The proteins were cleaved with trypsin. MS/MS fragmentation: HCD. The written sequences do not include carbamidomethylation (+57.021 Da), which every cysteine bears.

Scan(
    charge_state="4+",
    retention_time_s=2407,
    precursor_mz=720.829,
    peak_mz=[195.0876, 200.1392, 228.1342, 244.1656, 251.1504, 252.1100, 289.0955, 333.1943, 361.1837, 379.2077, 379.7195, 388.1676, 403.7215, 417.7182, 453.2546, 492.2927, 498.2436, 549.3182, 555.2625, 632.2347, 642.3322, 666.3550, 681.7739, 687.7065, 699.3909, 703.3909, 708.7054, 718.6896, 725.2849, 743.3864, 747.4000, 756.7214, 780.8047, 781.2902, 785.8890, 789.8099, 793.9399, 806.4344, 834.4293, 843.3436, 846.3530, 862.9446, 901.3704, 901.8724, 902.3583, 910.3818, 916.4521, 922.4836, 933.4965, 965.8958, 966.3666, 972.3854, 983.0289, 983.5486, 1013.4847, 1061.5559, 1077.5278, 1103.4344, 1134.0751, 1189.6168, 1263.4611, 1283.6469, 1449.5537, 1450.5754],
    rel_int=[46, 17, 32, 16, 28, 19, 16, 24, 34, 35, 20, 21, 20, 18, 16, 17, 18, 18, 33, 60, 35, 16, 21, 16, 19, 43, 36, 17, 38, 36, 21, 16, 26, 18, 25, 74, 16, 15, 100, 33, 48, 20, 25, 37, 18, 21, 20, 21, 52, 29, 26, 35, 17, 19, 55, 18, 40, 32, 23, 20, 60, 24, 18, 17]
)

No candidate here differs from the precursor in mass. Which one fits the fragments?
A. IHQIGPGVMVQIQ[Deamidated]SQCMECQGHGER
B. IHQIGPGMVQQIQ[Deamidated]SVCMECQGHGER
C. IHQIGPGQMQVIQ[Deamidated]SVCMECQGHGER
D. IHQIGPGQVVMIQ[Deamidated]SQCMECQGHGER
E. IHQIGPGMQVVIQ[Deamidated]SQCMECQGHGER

B
b and y ions matched: 14 for A, 24 for B, 19 for C, 13 for D and 17 for E.

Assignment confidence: 0.90
Peak labels: int. GH 195.0876 | int. VQ-CO 200.1392 | int. VQ 228.1342 | b2 251.1504 | int. GHG 252.1100 | int. CQ 289.0955 | y3 361.1837 | b3 379.2077 | b8^2+ 417.7182 | b4 492.2927 | y4 498.2436 | b5 549.3182 | y5 555.2625 | y10^2+ 632.2347 | y11^2+ 681.7739 | b7 703.3909 | y12^2+ 725.2849 | y13-H2O^2+ 780.8047 | y13-NH3^2+ 781.2902 | y13^2+ 789.8099 | a8 806.4344 | b8 834.4293 | y7 843.3436 | y14^2+ 846.3530 | y15-H2O^2+ 901.3704 | y15-NH3^2+ 901.8724 | y15^2+ 910.3818 | b9 933.4965 | y16-NH3^2+ 965.8958 | y8 972.3854 | b10 1061.5559 | y9 1103.4344 | b11 1189.6168 | y10 1263.4611 | y12 1449.5537